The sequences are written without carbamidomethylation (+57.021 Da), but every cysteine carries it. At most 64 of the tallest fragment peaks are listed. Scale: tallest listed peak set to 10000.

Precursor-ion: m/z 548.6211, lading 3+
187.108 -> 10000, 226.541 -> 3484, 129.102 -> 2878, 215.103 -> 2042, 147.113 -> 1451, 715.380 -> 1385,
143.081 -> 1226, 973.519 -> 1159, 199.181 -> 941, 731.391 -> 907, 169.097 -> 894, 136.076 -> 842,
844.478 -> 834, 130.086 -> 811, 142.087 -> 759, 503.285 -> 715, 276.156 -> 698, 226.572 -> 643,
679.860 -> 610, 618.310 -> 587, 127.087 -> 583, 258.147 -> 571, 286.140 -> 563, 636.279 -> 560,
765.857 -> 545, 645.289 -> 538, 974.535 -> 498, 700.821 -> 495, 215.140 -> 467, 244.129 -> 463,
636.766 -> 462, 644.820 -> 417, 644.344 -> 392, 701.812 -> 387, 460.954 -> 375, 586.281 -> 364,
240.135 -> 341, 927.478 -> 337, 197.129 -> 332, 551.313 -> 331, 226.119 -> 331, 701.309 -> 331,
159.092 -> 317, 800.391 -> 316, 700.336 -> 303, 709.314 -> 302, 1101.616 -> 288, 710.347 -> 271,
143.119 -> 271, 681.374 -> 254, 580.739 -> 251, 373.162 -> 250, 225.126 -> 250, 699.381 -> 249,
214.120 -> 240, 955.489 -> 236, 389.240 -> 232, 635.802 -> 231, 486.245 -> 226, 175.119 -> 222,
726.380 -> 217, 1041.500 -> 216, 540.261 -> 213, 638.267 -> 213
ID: DVAAADKELLDNLEK
Probability: 0.99
Modified residues: none
Molecular formula: C70H118N18O27
Calculated mass: 1642.8414 Da
Explained intensity: 59%
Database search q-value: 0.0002
Source protein: FAD/NAD-binding domain-containing protein (FOMPIDRAFT_161661, S8FBB3)
Stretches of unproven order: D1-V2, A5-D6
Peak assignments:
187.108 -> 10000 = a2, 226.541 -> 3484 = unknown, 129.102 -> 2878 = y1-H2O, 215.103 -> 2042 = b2, 147.113 -> 1451 = y1, 715.380 -> 1385 = y13(2+),
143.081 -> 1226 = int. AA, 973.519 -> 1159 = y8, 199.181 -> 941 = unknown, 731.391 -> 907 = y6, 169.097 -> 894 = unknown, 136.076 -> 842 = unknown,
844.478 -> 834 = y7, 130.086 -> 811 = y1-NH3, 142.087 -> 759 = unknown, 503.285 -> 715 = y4, 276.156 -> 698 = y2, 226.572 -> 643 = unknown,
679.860 -> 610 = y12(2+), 618.310 -> 587 = y5, 127.087 -> 583 = unknown, 258.147 -> 571 = a3, 286.140 -> 563 = b3, 636.279 -> 560 = unknown,
765.857 -> 545 = unknown, 645.289 -> 538 = unknown, 974.535 -> 498 = unknown, 700.821 -> 495 = unknown, 215.140 -> 467 = unknown, 244.129 -> 463 = int. DK,
636.766 -> 462 = unknown, 644.820 -> 417 = unknown, 644.344 -> 392 = y11(2+), 701.812 -> 387 = unknown, 460.954 -> 375 = unknown, 586.281 -> 364 = unknown,
240.135 -> 341 = unknown, 927.478 -> 337 = unknown, 197.129 -> 332 = unknown, 551.313 -> 331 = y9(2+), 226.119 -> 331 = unknown, 701.309 -> 331 = unknown,
159.092 -> 317 = unknown, 800.391 -> 316 = unknown, 700.336 -> 303 = unknown, 709.314 -> 302 = unknown, 1101.616 -> 288 = y9, 710.347 -> 271 = unknown,
143.119 -> 271 = unknown, 681.374 -> 254 = unknown, 580.739 -> 251 = unknown, 373.162 -> 250 = unknown, 225.126 -> 250 = unknown, 699.381 -> 249 = unknown,
214.120 -> 240 = int. AAA, 955.489 -> 236 = unknown, 389.240 -> 232 = y3, 635.802 -> 231 = unknown, 486.245 -> 226 = unknown, 175.119 -> 222 = unknown,
726.380 -> 217 = unknown, 1041.500 -> 216 = unknown, 540.261 -> 213 = unknown, 638.267 -> 213 = unknown

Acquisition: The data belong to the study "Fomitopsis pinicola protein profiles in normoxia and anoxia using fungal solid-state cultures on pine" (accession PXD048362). The analysed material came from Fomitopsis pinicola. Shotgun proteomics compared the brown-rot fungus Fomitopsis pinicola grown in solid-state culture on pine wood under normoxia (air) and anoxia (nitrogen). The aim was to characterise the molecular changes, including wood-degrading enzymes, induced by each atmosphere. Protease: trypsin. These spectra were measured on Orbitrap Exploris 480.